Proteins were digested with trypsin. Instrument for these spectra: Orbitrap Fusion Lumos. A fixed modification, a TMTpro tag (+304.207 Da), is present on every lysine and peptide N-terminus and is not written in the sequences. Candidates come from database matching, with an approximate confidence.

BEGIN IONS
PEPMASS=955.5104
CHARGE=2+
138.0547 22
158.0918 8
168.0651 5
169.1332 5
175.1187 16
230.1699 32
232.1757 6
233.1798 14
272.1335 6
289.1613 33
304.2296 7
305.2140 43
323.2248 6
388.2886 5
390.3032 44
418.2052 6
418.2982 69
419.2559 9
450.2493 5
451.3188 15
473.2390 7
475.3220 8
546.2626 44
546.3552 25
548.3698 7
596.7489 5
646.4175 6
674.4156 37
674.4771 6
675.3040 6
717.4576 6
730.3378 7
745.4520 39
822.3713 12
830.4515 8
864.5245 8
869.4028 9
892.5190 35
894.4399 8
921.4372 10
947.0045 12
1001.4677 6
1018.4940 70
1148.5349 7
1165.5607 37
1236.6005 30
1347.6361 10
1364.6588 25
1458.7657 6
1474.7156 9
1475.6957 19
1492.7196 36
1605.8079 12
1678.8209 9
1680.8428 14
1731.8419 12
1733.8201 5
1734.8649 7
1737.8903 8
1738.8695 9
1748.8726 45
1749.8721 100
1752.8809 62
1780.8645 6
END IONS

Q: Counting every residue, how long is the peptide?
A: It has 15 residues.

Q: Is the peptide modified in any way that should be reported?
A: None to report.

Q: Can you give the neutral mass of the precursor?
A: Neutral mass = 2 × (m/z − 1.00728) = 1909.006 Da.

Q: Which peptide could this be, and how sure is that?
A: IQQAFPVFEGAEGGR [0.99]

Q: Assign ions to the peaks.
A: y1 = 175.1187; y3 = 289.1613; y4 = 418.2052; y6 = 546.2626; y7 = 675.3040; y8 = 822.3713; y9 = 921.4372; y10 = 1018.4940; y11 = 1165.5607; y12 = 1236.6005; y13 = 1364.6588; y14 = 1492.7196; b1 = 418.2982; b2 = 546.3552; b3 = 674.4156; b4 = 745.4520; b5 = 892.5190; y1-NH3 = 158.0918; y3-NH3 = 272.1335; y10-NH3 = 1001.4677; y11-NH3 = 1148.5349; y13-NH3 = 1347.6361; y14-H2O = 1474.7156; y14-NH3 = 1475.6957; a1 = 390.3032; a3 = 646.4175; a4 = 717.4576; a5 = 864.5245; PVFE internal = 473.2390; intact tag = 305.2140

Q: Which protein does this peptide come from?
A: IgE-binding protein (Iap, P03975), residues 214 to 228; the same sequence is also encoded elsewhere (other genes: 2).

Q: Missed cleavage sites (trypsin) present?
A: No, none.